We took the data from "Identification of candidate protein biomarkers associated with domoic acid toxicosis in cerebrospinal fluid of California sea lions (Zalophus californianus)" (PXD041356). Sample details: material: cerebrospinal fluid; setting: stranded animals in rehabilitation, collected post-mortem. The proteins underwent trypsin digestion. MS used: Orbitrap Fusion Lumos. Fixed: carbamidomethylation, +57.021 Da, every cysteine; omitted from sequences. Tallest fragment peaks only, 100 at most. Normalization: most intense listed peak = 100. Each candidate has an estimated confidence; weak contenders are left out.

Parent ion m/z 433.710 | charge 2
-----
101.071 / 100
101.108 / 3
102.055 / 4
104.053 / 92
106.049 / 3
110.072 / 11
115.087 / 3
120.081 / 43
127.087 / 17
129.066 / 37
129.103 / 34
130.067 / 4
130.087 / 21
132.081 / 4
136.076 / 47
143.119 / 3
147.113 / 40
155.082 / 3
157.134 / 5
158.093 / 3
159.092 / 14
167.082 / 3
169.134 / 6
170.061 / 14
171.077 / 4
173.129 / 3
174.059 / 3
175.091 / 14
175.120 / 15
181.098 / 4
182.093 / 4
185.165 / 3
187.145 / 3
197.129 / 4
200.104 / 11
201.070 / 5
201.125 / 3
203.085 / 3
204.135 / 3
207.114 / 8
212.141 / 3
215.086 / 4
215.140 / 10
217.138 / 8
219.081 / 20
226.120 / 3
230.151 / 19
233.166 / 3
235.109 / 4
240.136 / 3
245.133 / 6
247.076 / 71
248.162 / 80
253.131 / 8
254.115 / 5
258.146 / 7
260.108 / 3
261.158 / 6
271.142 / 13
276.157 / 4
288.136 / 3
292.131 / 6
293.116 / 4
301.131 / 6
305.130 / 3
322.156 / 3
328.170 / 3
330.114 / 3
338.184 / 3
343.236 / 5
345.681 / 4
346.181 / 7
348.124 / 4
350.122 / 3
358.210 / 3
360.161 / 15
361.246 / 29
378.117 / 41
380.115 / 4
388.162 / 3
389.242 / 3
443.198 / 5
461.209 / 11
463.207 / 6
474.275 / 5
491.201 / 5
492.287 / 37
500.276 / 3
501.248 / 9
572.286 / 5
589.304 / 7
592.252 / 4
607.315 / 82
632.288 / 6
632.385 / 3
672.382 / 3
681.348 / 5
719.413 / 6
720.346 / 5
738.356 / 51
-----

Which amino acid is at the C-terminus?
Residue: lysine (K).

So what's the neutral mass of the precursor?
The m/z less the proton mass (1.00728), all multiplied by 2, is 865.405 Da.

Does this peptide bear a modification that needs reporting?
No, none to report.

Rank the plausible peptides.
GAMDMLTK (99%)

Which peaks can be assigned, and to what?
101.071 = a2, 104.053 = immonium M, 607.315 = y5, 248.162 = y2, 247.076 = internal-MD, 738.356 = y6, 378.117 = internal-MDM, 147.113 = y1, 129.066 = b2, 492.287 = y4, 129.103 = y1-H2O, 361.246 = y3, 130.087 = y1-NH3, 219.081 = internal-MD-CO, 230.151 = y2-H2O, 360.161 = internal-DML, 175.091 = internal-AM-CO, 461.209 = internal-DMLT, 215.140 = internal-LT, 217.138 = internal-ML-CO, 346.181 = internal-MLT, 589.304 = y5-H2O, 245.133 = internal-ML, 720.346 = y6-H2O, 343.236 = y3-H2O, 474.275 = y4-H2O, 491.201 = internal-MDML, 197.129 = internal-LT-H2O, 187.145 = internal-LT-CO, 328.170 = internal-MLT-H2O, 203.085 = internal-AM, 101.108 = immonium K, 260.108 = b3
Likely also present: YHSLAPMYYR, charge 3, m/z 434.21; its peaks: 175.120 = y1, 301.131 = b2, 338.184 = y2, 388.162 = b3, 501.248 = b4, 572.286 = b5, 632.288 = y4